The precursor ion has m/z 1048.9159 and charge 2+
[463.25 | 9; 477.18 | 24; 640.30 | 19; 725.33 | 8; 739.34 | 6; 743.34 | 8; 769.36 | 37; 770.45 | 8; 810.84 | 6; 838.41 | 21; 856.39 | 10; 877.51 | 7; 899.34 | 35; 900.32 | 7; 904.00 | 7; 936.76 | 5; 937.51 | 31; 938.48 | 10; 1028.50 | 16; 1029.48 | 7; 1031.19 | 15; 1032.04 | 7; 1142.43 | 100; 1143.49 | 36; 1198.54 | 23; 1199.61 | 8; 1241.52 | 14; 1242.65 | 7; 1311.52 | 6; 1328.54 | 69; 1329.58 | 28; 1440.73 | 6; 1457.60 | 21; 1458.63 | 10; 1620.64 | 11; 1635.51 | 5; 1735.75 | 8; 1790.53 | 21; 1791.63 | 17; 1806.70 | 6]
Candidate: (+26.02)-TYADYESVNEC(+57.02)M(+15.99)EGVC(+57.02)K
ID confidence: 0.85
PTMs: an acetaldehyde adduct on the N-terminus, carbamidomethylation on C11, oxidation on M12 and carbamidomethylation on C16
Calculated monoisotopic mass: 2095.8173 Da
Share of listed intensity explained: 91%
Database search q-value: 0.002
Protein: Enhancer of rudimentary homolog (ERH, P84090)
Position in protein: 18-34
Order not shown by the fragments: T1-Y2, M12-E13, G14-V15, C16-K17
Marked peaks:
[463.25 | 9 y4+; 477.18 | 24 b4+; 640.30 | 19 b5+; 725.33 | 8 ?; 739.34 | 6 y6+; 743.34 | 8 ?; 769.36 | 37 b6+; 770.45 | 8 b6+ iso1; 810.84 | 6 y13++; 838.41 | 21 b7-H2O+; 856.39 | 10 b7+; 877.51 | 7 ?; 899.34 | 35 y7+; 900.32 | 7 y7+ iso1; 904.00 | 7 y15++; 936.76 | 5 ?; 937.51 | 31 b8-H2O+; 938.48 | 10 b8-H2O+ iso1; 1028.50 | 16 y8+; 1029.48 | 7 y8+ iso1; 1031.19 | 15 ?; 1032.04 | 7 ?; 1142.43 | 100 y9+; 1143.49 | 36 y9+ iso1; 1198.54 | 23 b10+; 1199.61 | 8 b10+ iso1; 1241.52 | 14 y10+; 1242.65 | 7 y10+ iso1; 1311.52 | 6 y11-NH3+; 1328.54 | 69 y11+; 1329.58 | 28 y11+ iso1; 1440.73 | 6 ?; 1457.60 | 21 y12+; 1458.63 | 10 y12+ iso1; 1620.64 | 11 y13+; 1635.51 | 5 ?; 1735.75 | 8 y14+; 1790.53 | 21 b15+; 1791.63 | 17 b15+ iso1; 1806.70 | 6 y15+]

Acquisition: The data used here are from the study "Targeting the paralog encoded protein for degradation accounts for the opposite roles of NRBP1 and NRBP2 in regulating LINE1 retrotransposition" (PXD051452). Sample species: Homo sapiens. The digest was prepared with trypsin. Fragment tolerance: 0.5 m/z.